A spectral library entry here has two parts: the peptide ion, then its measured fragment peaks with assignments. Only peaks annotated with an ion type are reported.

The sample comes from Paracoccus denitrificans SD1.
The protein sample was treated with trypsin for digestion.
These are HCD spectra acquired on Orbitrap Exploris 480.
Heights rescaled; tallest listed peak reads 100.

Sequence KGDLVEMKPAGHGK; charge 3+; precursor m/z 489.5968
102.06 3 E immonium
104.05 20 M immonium
110.07 20 H immonium
129.10 100 y1-H2O
186.13 3 b2
204.13 6 y2
283.66 5 y6++
286.14 4 internal GDL
347.70 4 y7++
363.18 5 internal PAGH
398.21 10 y4
420.20 3 internal PAGHG
469.25 5 y5
483.92 5 p-NH3+++
484.26 5 p-NH3+++ M+1
513.30 3 b5
566.30 59 y6
625.32 5 b6-NH3
642.34 7 b6
669.85 5 y13++
Conf.: 99%

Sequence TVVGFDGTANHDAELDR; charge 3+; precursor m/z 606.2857
157.11 3 y1-H2O
158.09 5 y1-NH3
173.13 100 a2
175.12 38 y1
201.12 42 b2
403.23 4 y3
419.19 3 y7-H2O++
485.23 3 y8++
599.78 15 y11++
603.31 5 y5
657.29 10 y12++
718.33 10 y6
730.82 15 y13++
750.33 5 y14-H2O++
759.33 36 y14++
799.86 9 y15-H2O++
800.36 10 y15-NH3++
808.87 32 y15++
855.40 12 y7
969.44 13 y8
1040.48 4 y9
Conf.: 99%